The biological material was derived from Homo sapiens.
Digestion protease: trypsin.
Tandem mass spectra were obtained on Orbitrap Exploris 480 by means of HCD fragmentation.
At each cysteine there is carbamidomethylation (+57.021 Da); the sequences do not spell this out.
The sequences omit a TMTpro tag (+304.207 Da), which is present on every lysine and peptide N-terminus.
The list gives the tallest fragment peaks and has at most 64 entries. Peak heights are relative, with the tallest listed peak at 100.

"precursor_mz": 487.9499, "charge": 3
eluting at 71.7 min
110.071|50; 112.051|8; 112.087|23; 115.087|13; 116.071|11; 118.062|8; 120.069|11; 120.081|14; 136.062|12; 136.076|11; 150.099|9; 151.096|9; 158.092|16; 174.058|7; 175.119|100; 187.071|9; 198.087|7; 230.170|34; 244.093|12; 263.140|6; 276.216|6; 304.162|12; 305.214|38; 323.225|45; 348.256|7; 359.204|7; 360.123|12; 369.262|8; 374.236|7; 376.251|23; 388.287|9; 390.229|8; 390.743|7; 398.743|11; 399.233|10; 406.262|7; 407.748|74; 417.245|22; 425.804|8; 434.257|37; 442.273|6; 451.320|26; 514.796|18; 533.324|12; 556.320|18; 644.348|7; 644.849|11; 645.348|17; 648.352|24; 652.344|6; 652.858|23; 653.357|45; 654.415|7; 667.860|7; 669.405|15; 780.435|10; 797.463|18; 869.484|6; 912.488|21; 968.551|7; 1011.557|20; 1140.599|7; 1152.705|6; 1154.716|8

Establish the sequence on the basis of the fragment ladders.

The 3+ precursor ion, m/z 487.9499, has neutral mass 1460.828 Da.

y ions: C-terminus first, starting mass water plus a proton (19.018):
y1 175.119: +156.101 = R
y2 304.162: +129.043 = E
y3 417.245: +113.083 = L/I
Mass difference, last y ion to MH+: 1044.59 = an unresolved gap

b ladder from the N-terminus, baseline proton = 1.007:
b1 434.257: +433.250 = E with the terminal +304.21
b2 533.324: +99.067 = V
b3 648.352: +115.028 = D

b 648.352 plus y 417.245 differs from the neutral mass plus two protons by 397.25 = an unresolved gap

Reading, N- to C-terminus: EVD{397.25}LER (unresolved stretches are given as masses). L is written for L/I.

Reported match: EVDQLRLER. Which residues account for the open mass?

QLR accounts for the 397.25 gap (calc. 397.244).
Calculated mass 1460.827 Da; observed 1460.828 Da.

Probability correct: 0.99
Peak identities: 175.119 y1 | 407.748 y6++ | 305.214 tag ion | 434.257 b1 | 648.352 b3 | 112.087 Imm-R-NH3 | 417.245 y3 | 912.488 y7-NH3 | 1011.557 y8-NH3 | 797.463 y6-NH3 | 556.320 y4-NH3 | 514.796 y8++ | 158.092 y1-NH3 | 669.405 y5-NH3 | 244.093 internal-DQ | 304.162 y2 | 533.324 b2 | 398.743 y6-H2O++ | 399.233 y3-H2O | 406.262 a1